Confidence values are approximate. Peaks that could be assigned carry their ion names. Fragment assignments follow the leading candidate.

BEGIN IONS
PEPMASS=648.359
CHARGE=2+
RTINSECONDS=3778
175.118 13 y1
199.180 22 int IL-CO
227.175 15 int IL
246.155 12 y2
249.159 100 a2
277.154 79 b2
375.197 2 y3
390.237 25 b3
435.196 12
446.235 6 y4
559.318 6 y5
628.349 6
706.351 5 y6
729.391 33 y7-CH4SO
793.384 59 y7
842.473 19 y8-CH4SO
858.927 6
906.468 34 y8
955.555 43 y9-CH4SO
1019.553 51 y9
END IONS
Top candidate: YILLSM(ox)LAEAR (prob. 90%)
Modifications: oxidation on M6
Chemical formula: C58H98N14O17S
Calculated monoisotopic mass: 1294.6955 Da
Matched intensity: 96%

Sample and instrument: The sample was digested using trypsin. The experiment used Q Exactive as its mass spectrometer.